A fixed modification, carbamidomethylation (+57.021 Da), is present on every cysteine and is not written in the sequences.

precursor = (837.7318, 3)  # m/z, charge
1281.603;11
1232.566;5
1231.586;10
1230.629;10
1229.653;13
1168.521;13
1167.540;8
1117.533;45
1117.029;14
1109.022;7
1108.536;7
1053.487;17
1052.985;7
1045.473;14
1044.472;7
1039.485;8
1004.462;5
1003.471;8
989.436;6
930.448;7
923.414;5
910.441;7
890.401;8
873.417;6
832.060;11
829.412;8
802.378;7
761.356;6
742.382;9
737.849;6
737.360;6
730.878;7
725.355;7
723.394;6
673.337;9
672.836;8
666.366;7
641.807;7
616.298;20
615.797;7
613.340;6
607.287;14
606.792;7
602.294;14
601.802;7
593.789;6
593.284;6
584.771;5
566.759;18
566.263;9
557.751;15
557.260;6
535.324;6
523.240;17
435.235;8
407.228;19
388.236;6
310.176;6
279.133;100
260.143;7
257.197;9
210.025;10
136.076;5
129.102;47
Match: KNRDVEMGN[Deamidated]SVIEENEMKKPY (0.90); alternatively KNRDVEMGNSVIEEN[Deamidated]EMKKPY (0.05)
The doubt is over which residue is modified.
Mods: deamidation on N9
Formula: C105H171N29O38S2
Calculated mass: 2510.1781 Da
Precursor error: -1.8 ppm
Explained intensity: 55%
Cleavages seen: 13 of 20
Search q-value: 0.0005
Order taken from the database: K1-V5, E14-E16, P20-Y21
Annotated peaks (top candidate): 279.133 = y2, 407.228 = y3, 535.324 = y4, 666.366 = y5, 1167.540 = y9, 613.340 = b5, 742.382 = b6, 873.417 = b7, 930.448 = b8, 1045.473 = b9, 523.240 = b9^2, 566.759 = b10^2, 1231.586 = b11, 616.298 = b11^2, 672.836 = b12^2, 737.360 = b13^2, 923.414 = b16^2, 1052.985 = b18^2, 1117.029 = b19^2, 725.355 = b6-NH3, 557.751 = b10-H2O^2, 607.287 = b11-H2O^2, 1044.472 = b18-NH3^2, 1108.536 = b19-NH3^2, 832.060 = precursor-NH3^3, 257.197 = int(KK), 260.143 = int(MK), 388.236 = int(MKK), 136.076 = imm. Y, 673.337 = b12^2 isotope, 1053.487 = b18^2 isotope

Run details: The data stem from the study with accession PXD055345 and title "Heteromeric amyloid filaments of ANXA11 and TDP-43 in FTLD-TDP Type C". Organism: Homo sapiens. Conditions of this sample: material: prefrontal cortex, sarkosyl-insoluble filament extract; clinical group: FTLD-TDP type C; extract: sarkosyl-insoluble, chymotrypsin digest; fraction: 1. The proteins had been digested by chymotrypsin. The measurements used Q Exactive Plus as the mass spectrometer and HCD for fragmentation.